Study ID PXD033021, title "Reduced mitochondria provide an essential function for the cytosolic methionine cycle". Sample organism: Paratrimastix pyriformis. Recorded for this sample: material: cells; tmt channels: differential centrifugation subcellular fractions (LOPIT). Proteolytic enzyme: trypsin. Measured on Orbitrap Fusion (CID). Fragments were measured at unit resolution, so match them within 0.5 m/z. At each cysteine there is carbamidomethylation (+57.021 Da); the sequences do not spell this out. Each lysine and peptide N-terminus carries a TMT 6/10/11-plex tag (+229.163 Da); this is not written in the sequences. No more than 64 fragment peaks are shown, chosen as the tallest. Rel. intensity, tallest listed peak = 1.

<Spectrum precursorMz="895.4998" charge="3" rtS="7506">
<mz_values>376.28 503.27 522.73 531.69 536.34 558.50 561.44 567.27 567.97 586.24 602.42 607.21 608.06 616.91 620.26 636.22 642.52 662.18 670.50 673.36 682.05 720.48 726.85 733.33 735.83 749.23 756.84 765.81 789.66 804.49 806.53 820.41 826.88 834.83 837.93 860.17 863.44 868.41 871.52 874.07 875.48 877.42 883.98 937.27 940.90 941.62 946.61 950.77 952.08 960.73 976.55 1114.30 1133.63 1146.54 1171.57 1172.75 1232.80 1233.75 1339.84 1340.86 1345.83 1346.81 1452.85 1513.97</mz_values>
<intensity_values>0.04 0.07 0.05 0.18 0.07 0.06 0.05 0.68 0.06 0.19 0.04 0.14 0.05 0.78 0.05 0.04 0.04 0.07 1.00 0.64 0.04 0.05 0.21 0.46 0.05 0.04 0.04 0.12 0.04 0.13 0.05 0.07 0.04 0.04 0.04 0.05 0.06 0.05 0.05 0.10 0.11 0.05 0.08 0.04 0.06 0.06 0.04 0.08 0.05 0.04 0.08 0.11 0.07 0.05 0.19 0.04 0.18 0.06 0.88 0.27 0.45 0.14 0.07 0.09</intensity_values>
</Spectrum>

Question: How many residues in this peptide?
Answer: 23 amino acid residues.

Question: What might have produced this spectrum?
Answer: LFATSAQGGAVIPAPQAAAPMEK (prob. 99%)

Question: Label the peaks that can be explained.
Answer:
- 670.50: y11^2
- 1339.84: y11
- 616.91: b11^2
- 567.27: b10^2
- 673.36: b12^2
- 733.33: y4
- 1345.83: b12
- 1340.86: y11 iso1
- 726.85: y12^2
- 586.24: y9^2
- 1171.57: y9 or y22^2
- 1232.80: b11
- 1346.81: b12 iso1
- 804.49: y5
- 875.48: y6
- 1513.97: b14
- 976.55: b19^2
- 1133.63: b10
- 1452.85: y12
- 820.41: b6
- 1233.75: b11 iso1
- 561.44: b3
- 376.28: y1
- 946.61: y7

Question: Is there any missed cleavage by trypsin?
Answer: There are none.

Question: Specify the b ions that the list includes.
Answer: b3, b6, b10, b11, b12, b14 and b19.

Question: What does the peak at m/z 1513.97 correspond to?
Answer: The signal at m/z 1513.97 is annotated b14: the first 14 residues (LFATSAQGGAVIPA), charge 1+.